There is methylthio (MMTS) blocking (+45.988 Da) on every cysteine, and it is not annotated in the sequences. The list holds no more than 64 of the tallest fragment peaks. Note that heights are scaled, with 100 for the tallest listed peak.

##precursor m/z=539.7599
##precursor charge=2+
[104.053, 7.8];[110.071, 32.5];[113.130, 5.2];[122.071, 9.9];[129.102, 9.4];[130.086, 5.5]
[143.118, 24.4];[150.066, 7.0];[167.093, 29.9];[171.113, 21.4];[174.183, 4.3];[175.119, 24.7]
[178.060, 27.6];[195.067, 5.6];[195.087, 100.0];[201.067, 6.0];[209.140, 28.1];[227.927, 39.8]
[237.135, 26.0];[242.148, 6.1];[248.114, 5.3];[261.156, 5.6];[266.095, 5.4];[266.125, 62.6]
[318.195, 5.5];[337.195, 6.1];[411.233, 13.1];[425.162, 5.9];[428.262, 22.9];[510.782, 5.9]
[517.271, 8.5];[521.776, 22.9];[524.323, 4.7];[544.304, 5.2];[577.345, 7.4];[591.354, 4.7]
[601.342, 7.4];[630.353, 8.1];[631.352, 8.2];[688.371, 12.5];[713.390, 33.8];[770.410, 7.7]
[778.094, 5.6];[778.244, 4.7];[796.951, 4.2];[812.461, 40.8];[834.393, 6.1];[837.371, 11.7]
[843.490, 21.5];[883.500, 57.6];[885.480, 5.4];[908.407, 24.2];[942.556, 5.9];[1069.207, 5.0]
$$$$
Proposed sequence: AVACSGAAQVR (90%)
Calculated mass: 1077.5059 Da | Precursor error: -0.6 ppm | Bond coverage: 5 of 10 | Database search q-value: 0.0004 | Protein match: Symplekin (SYMPK, Q92797) | Protein's organism: Homo sapiens
Peaks accounted for: a2 143.118; b2 171.113; y1 175.119; b3 242.148; y6 601.342; y7 688.371; y8 837.371; y9 908.407

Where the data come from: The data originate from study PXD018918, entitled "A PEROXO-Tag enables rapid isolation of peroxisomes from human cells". The sample is from Homo sapiens. Sample details: strain: HEK293T; material: whole-cell lysate; extract: none (whole-cell digest); pool: Control-PEROXO and HA-PEROXO cells combined, high pH fractionated. Protein cleavage by trypsin. Tandem mass spectra were obtained on Q Exactive HF-X.